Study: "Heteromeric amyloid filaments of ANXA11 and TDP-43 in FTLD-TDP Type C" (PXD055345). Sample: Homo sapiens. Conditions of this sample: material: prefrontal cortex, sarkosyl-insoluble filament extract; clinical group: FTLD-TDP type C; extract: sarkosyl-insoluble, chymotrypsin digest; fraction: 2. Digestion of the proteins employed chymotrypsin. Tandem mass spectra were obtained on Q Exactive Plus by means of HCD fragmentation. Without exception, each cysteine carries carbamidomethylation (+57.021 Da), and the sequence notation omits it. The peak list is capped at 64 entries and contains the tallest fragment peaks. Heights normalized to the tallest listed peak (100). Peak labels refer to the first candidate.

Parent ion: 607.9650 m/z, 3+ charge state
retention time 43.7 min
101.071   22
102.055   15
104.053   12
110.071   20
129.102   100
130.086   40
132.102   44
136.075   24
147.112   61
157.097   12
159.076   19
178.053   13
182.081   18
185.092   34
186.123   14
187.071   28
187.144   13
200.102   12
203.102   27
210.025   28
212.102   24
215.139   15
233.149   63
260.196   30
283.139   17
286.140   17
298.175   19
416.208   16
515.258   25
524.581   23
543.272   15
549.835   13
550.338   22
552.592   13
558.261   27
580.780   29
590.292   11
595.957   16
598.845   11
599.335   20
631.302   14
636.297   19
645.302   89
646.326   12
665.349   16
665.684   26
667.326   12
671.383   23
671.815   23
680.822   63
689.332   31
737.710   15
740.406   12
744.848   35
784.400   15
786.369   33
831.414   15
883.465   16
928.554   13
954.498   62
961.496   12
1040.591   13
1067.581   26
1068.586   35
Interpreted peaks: y1 +L (132.102); y2 +T (233.149); b6 (671.383); b7 +C (831.414); b7^2 (416.208); b9^2 +PT (515.258); b10^2 +M (580.780); b11^2 +E (645.302); b12^2 +A (680.822); b13^2 +Q (744.848); y2-H2O (215.139); b11-H2O^2 (636.297); b12-H2O^2 (671.815); b14-H2O^2 (786.369); imm Q (101.071); imm E (102.055); imm M (104.053)
Ranked matches:
1. IRSKADCPTMEAQTTL: secure
Elemental formula: C74H128N22O27S2 | Intensity explained: 34% | Bond coverage: 9 of 15 | Organism: Homo sapiens | Precursor neutral mass: 1820.873 Da | Stretches of unproven order: I1-D6, P8-T9